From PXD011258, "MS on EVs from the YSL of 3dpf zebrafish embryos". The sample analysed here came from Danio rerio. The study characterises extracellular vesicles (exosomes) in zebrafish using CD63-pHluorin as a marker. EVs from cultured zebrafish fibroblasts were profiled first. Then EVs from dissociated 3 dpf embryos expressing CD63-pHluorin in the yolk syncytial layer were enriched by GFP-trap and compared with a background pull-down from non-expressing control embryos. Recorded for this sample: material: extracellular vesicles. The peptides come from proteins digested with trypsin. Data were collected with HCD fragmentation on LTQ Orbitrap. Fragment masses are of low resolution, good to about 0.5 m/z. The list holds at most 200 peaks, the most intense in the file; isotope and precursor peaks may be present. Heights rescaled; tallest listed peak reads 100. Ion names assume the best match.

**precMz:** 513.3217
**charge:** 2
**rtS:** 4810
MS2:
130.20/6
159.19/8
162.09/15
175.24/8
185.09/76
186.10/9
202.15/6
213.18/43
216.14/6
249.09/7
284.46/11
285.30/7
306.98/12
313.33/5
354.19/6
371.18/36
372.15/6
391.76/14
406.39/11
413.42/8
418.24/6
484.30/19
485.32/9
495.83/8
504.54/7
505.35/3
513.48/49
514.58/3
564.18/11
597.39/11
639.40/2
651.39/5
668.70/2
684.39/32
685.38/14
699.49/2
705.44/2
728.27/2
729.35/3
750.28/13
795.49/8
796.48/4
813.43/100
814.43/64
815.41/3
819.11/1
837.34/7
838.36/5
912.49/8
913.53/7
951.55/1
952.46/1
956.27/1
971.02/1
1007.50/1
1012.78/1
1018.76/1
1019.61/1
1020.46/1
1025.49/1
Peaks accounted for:
m/z 813.43: y7
m/z 185.09: a2
m/z 814.43: y7 isotope
m/z 213.18: b2
m/z 371.18: y3
m/z 684.39: y6
m/z 484.30: y4
m/z 685.38: y6 isotope
m/z 597.39: y5
m/z 175.24: y1
m/z 912.49: y8
m/z 795.49: y7-H2O
m/z 372.15: y3 isotope
m/z 354.19: y3-NH3
Proposed peptides: {"LVESLIPVR": "secure, 99%"}
PTMs: none | Chemical formula: C47H84N12O13 | Mass error: +0.7 ppm | Explained intensity: 60% | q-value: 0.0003 | From protein: Protein YIPF3 (yipf3, Q803Z2) | Protein's organism: Danio rerio | Precursor neutral mass: 1024.629 Da | Order taken from the database: P7-V8